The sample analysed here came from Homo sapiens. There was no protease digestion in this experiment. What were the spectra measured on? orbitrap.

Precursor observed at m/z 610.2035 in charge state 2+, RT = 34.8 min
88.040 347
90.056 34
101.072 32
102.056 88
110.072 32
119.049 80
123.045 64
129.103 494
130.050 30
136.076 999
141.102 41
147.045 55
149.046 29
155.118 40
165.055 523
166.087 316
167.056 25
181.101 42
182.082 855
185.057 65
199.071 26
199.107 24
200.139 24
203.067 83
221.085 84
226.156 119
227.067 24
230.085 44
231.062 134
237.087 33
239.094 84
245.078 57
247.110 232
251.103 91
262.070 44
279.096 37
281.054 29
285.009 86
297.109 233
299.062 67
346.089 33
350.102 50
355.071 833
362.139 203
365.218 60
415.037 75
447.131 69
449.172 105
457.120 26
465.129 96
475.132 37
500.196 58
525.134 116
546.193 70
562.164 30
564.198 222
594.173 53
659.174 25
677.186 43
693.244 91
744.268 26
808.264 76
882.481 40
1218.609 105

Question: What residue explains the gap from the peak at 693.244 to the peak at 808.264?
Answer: Subtraction gives 115.020, which matches the residue mass of aspartate (D) (115.027).

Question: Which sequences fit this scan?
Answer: VM[+15.9949]DSDEDDDY - 0.99

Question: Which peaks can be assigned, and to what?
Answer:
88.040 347 imm D
90.056 34 ?
101.072 32 ?
102.056 88 imm E
110.072 32 ?
119.049 80 ?
123.045 64 ?
129.103 494 ?
130.050 30 ?
136.076 999 imm Y
141.102 41 ?
147.045 55 ?
149.046 29 ?
155.118 40 ?
165.055 523 ?
166.087 316 ?
167.056 25 ?
181.101 42 ?
182.082 855 y1
185.057 65 ?
199.071 26 ?
199.107 24 ?
200.139 24 ?
203.067 83 ?
221.085 84 ?
226.156 119 ?
227.067 24 ?
230.085 44 ?
231.062 134 ?
237.087 33 ?
239.094 84 ?
245.078 57 ?
247.110 232 b2
251.103 91 ?
262.070 44 ?
279.096 37 y2-H2O
281.054 29 ?
285.009 86 ?
297.109 233 y2
299.062 67 ?
346.089 33 int(DDD)
350.102 50 int(M[+15.9949]DS)
355.071 833 ?
362.139 203 b3
365.218 60 ?
415.037 75 ?
447.131 69 ?
449.172 105 b4
457.120 26 ?
465.129 96 int(M[+15.9949]DSD)
475.132 37 int(DEDD)
500.196 58 b5-CH4SO
525.134 116 ?
546.193 70 b5-H2O
562.164 30 ?
564.198 222 b5
594.173 53 ?
659.174 25 ?
677.186 43 ?
693.244 91 b6
744.268 26 b7-CH4SO
808.264 76 b7
882.481 40 ?
1218.609 105 ?